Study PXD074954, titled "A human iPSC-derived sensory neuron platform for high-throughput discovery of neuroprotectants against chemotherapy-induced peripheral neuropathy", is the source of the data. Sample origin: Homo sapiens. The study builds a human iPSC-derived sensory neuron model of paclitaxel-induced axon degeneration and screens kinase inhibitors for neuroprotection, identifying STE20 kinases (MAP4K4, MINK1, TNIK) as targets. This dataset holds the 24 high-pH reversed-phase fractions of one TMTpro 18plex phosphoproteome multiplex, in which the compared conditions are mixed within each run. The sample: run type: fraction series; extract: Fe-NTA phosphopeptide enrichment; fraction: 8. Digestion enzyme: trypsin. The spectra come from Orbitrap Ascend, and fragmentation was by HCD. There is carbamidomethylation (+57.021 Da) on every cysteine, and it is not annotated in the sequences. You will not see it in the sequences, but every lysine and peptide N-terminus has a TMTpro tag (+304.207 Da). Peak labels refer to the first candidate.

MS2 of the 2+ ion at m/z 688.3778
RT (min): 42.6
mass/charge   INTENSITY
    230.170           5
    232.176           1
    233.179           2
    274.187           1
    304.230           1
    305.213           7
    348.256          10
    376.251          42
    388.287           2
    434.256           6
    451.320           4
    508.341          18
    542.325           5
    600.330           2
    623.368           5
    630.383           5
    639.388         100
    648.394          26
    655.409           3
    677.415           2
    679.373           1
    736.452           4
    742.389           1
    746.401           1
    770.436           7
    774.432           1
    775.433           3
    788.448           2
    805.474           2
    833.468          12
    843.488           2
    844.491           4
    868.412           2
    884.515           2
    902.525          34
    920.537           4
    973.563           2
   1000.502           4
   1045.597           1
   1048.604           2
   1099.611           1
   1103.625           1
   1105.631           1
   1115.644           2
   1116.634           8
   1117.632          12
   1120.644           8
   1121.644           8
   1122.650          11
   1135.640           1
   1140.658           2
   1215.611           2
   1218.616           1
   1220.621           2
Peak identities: 639.388 parent-H3PO4^2+ | 376.251 b1 | 902.525 y6-H3PO4 | 508.341 y2 | 348.256 a1 | 770.436 b5-H3PO4 | 305.213 tag ion | 542.325 b3-H3PO4 | 623.368 y3 | 736.452 y4 | 1000.502 y6 | 451.320 y1 | 655.409 b4-H3PO4 | 868.412 b5 | 805.474 y5-H3PO4 | 679.373 parent-H2O^2+
Leading candidate: APS(ph)IDGK, almost certain
Theoretical neutral mass: 1374.7405 Da
Mass error: +0.4 ppm
Matched intensity: 62%
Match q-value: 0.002
From protein: Bromodomain-containing protein 8 (BRD8, Q9H0E9)
Protein positions: 385-391
Species: Homo sapiens
Stretches of unproven order: P2-S3